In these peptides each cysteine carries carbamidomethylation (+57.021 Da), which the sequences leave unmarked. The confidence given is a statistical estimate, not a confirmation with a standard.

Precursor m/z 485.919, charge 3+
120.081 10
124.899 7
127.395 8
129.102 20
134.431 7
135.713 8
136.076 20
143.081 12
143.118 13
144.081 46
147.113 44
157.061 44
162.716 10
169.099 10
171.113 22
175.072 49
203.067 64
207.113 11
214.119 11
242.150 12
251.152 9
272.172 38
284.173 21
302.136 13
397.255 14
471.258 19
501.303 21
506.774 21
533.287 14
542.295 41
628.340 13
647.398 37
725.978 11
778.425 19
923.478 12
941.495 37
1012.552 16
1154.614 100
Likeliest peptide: SDVAAAYMHLLHK [high]
Modified residues: none
Theoretical neutral mass: 1454.7340 Da
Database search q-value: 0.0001
Residues the ladder does not order: S1-D2, H9-L10
Fragment ions:
120.081 10 ?
124.899 7 ?
127.395 8 ?
129.102 20 y1-H2O+
134.431 7 ?
135.713 8 ?
136.076 20 imm(Y)
143.081 12 internal AA
143.118 13 internal VA-CO
144.081 46 ?
147.113 44 y1+
157.061 44 ?
162.716 10 ?
169.099 10 ?
171.113 22 internal VA
175.072 49 a2+
203.067 64 b2+
207.113 11 ?
214.119 11 internal AAA
242.150 12 internal VAA
251.152 9 internal HL
272.172 38 ?
284.173 21 y2+
302.136 13 b3+
397.255 14 y3+
471.258 19 y7++
501.303 21 ?
506.774 21 y8++
533.287 14 ?
542.295 41 y9++
628.340 13 ?
647.398 37 y5+
725.978 11 ?
778.425 19 y6+
923.478 12 ?
941.495 37 y7+
1012.552 16 y8+
1154.614 100 y10+

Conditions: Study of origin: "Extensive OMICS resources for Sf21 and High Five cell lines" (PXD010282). Species in the dataset: Spodoptera frugiperda and Trichoplusia ni. Sample conditions: strain: High Five; material: cells; extract: tryptic peptides, high pH reversed-phase prefractionated; method: MaxQuant Andromeda peak list, HCD FTMS. The digesting enzyme was trypsin. Multiply charged fragments may be listed at their singly charged m/z, since the data were charge-deconvoluted.